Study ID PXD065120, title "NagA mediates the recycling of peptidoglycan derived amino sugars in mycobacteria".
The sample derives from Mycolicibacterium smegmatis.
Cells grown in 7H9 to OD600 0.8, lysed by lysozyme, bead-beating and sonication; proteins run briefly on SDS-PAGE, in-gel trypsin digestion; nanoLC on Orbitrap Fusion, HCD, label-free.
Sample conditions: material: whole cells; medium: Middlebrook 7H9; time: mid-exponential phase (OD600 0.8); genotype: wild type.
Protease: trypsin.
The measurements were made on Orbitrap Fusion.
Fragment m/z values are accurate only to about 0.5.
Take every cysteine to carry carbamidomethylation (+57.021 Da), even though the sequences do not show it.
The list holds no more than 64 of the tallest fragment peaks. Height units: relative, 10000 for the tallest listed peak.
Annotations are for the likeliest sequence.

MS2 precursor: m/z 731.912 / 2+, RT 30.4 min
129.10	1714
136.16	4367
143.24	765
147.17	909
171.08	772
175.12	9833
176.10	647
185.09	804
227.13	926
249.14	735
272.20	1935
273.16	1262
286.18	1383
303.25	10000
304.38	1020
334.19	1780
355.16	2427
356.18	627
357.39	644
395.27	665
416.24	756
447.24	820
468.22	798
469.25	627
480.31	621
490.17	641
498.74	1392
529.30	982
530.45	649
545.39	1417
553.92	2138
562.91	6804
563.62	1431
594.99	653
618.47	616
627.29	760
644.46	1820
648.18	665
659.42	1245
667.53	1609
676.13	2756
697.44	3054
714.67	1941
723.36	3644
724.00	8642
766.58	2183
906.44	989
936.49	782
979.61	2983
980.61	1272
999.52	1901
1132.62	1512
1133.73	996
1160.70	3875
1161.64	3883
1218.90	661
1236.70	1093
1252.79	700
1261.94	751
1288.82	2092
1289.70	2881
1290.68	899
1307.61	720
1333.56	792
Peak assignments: 175.12: y1; 303.25: y2; 529.30: y4; 697.44: y6; 171.08: b2; 334.19: b3; 447.24: b4; 766.58: b6; 1160.70: b10; 1288.82: b11; 286.18: y2-NH3; 999.52: y8-NH3; 143.24: a2; 1132.62: a10; 723.36: precursor-H2O 2+; 136.16: immonium Y
Likeliest peptide: GLYLYRPAPEKR [very strong]
Modified residues: none | Elemental formula: C68H107N19O17 | Cleavages seen: 7 of 11 | Source protein: Pyruvate dehydrogenase E1 component (aceE, A0R0B0) | Position in protein: 747-758 | Protein's organism: Mycolicibacterium smegmatis | Observed mass: 1461.809 Da